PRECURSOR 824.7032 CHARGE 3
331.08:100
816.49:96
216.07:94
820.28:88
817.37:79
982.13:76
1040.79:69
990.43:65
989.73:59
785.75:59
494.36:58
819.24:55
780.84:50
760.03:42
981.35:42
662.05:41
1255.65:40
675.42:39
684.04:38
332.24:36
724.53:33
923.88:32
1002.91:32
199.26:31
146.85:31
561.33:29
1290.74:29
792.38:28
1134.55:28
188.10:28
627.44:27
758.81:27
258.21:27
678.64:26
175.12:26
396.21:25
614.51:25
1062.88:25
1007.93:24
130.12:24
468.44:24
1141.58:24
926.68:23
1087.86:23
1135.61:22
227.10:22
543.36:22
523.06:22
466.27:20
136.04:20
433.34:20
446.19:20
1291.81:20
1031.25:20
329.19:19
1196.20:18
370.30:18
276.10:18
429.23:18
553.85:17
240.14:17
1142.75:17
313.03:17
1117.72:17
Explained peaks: y4 (433.34), y5 +Q (561.33), y6 +Y (724.53), y9 +DSN (1040.79), y10 +T (1141.58), y11 +N (1255.65), y14(2+) +QQQ (820.28), y17(2+) +PEL (990.43), b2 +NT (216.07), b3 +D (331.08), b4 +Y (494.36), y1-NH3 (130.12), y2-NH3 (258.21), y5-H2O (543.36), b3-H2O (313.03), a2 (188.10), a4 (466.27), immonium Y (136.04), y10 M+1 (1142.75)
Ranked matches: {"NTDYPELQQQNTDSNYQTGQK": 0.99}
PTMs: none
Theoretical neutral mass: 2471.0837 Da
Intensity explained: 35%
Protein match: Golgin subfamily A member 5 (Golga5, Q9QYE6)
Protein positions: 39-59
Precursor neutral mass: 2471.088 Da

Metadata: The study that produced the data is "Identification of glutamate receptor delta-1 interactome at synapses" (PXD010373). In terms of species, the sample is from Mus musculus. Sample details: strain: Swiss; material: brain synaptic membrane fraction; time: postnatal day 15; extract: immunoprecipitation, on-bead tryptic digest. Digest: trypsin. Measured on Orbitrap Fusion Lumos (HCD). MS2 resolution: low (0.5 m/z tolerance).